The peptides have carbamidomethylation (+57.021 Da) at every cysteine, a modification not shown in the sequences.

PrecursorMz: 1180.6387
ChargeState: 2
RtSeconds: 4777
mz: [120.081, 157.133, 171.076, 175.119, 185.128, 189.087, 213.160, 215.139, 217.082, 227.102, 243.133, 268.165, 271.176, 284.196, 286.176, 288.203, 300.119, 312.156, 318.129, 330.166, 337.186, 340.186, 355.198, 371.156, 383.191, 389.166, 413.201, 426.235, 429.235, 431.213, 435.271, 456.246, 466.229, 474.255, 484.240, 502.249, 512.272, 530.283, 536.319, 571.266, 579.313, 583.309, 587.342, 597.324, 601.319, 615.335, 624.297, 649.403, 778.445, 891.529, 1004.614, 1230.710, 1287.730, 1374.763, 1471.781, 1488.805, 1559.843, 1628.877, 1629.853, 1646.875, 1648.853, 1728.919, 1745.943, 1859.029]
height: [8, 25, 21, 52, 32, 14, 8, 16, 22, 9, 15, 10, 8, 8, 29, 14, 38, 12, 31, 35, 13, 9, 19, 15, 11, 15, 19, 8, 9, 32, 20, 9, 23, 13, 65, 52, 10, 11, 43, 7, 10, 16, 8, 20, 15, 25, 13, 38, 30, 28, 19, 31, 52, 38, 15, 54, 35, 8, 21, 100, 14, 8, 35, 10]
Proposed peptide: AITSELVSANSGPEIIEITFIR
Posterior probability: 99%
Theoretical neutral mass: 2359.2635 Da | Matched intensity: 86% | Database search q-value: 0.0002 | Source protein: Lipoprotein (TDE_0803, Q73PJ6) | Protein positions: 304-325 | Species: Treponema denticola | Measured neutral mass: 2359.263 Da | Stretches of unproven order: A1-I2, S4-E5, P13-E14
Matched peaks: 120.081: immonium F | 157.133: a2 | 171.076: int(TS-H2O) | 175.119: y1 | 185.128: b2 | 189.087: int(TS) | 213.160: int(LV) | 215.139: int(IT) | 217.082: int(SE) | 227.102: int(PE) | 243.133: int(EL) | 268.165: b3-H2O | 271.176: y2-NH3 | 286.176: b3 | 288.203: y2 | 300.119: int(TSE-H2O) | 312.156: int(SEL-H2O) | 318.129: int(TSE) | 330.166: int(SEL) | 340.186: int(PEI) | 355.198: b4-H2O | 371.156: int(SGPE) | 429.235: int(SELV) | 431.213: int(ITSE) | 435.271: y3 | 474.255: a5 | 484.240: b5-H2O | 502.249: b5 | 536.319: y4 | 587.342: a6 | 597.324: b6-H2O | 615.335: b6 | 649.403: y5 | 778.445: y6 | 891.529: y7 | 1004.614: y8 | 1230.710: y10 | 1287.730: y11 | 1374.763: y12 | 1471.781: y13-NH3 | 1488.805: y13 | 1559.843: y14 | 1628.877: y15-H2O | 1629.853: y15-NH3 | 1646.875: y15 | 1728.919: y16-NH3 | 1745.943: y16 | 1859.029: y17

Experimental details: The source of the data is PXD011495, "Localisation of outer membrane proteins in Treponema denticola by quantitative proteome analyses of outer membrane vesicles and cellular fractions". Source species: Treponema denticola ATCC 35405. Recorded for this sample: strain: ATCC 35405. Enzyme used for proteolysis: trypsin. Spectrometer: Q Exactive.